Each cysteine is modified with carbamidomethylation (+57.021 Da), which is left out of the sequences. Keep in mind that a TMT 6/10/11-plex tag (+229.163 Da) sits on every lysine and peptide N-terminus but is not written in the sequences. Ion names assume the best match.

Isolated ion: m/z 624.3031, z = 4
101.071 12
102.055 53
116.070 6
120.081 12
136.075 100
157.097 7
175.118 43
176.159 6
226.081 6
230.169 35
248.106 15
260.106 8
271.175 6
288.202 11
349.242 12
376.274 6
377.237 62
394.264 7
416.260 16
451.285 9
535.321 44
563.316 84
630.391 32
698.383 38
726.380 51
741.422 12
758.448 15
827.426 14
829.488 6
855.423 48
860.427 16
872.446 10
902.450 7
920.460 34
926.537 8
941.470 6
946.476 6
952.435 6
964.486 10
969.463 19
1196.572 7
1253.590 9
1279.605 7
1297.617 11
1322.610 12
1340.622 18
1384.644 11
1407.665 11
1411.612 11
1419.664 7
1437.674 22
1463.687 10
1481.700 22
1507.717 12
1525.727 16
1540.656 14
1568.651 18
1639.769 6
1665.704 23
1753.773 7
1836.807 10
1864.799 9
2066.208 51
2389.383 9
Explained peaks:
175.118 → y1 +R
288.202 → y2 +I
416.260 → y3 +Q
630.391 → y5 +LT
758.448 → y6 +Q
829.488 → y7 +A
926.537 → y8 +P
1525.727 → y13
1639.769 → y14 +N
377.237 → b1 +F
563.316 → b2 +W
726.380 → b3 +Y
855.423 → b4 +E
969.463 → b5 +N
1568.651 → b10
1665.704 → b11 +P
1864.799 → b13 +AQ
271.175 → y2-17
741.422 → y6-17
1507.717 → y13-18
952.435 → b5-17
1384.644 → b9-17
349.242 → a1
535.321 → a2
698.383 → a3
827.426 → a4
941.470 → a5
1540.656 → a10
1836.807 → a13
101.071 → imm Q
102.055 → imm E
120.081 → imm F
136.075 → imm Y
230.169 → whole tag
First choice: FWYENPSTFEPAQLTQIR + a calcium ion in place of two protons (+37.947 Da) (site open)
Probability correct: 90%
Measured neutral mass: 2493.183 Da

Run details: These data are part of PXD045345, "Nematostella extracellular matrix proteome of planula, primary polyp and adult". The sample material stems from Nematostella vectensis. Experimental condition: material: decellularized mesoglea (extracellular matrix). The digest was prepared with trypsin. Spectra from Q Exactive.